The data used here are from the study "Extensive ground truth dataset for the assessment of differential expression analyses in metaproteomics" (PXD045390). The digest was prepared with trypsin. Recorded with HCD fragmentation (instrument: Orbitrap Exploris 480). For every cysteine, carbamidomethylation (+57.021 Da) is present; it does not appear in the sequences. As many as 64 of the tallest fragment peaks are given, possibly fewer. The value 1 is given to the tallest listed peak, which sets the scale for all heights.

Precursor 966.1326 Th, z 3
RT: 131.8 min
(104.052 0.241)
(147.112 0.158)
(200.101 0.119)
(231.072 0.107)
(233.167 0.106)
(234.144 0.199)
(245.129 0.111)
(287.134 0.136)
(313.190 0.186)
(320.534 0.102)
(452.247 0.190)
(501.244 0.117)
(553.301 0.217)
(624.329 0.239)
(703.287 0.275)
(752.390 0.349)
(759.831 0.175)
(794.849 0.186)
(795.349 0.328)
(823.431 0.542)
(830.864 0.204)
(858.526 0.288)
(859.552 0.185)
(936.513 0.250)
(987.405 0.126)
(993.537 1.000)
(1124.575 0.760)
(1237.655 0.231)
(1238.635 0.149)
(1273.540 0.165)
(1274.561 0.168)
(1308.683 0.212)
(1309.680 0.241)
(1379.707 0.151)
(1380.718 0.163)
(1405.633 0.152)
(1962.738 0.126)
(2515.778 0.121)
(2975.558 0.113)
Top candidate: QAIDDDSNQTGQMLAALMGIAQATFASK - 0.99
Modifications: none; Calculated mass: 2895.3743 Da; Precursor error: +0.6 ppm; Backbone bonds with an ion: 16 of 27; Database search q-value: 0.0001; Neutral mass: 2895.376 Da
Peak labels: y1 (147.112), y2 (234.144), y4 (452.247), y5 (553.301), y6 (624.329), y7 (752.390), y8 (823.431), y9 (936.513), y10 (993.537), y11 (1124.575), y12 (1237.655), y13 (1308.683), b2 (200.101), b3 (313.190), b9 (987.405), b12 (1273.540), int(ML) (245.129), int(QTG) (287.134), imm M (104.052), y13+i (1309.680)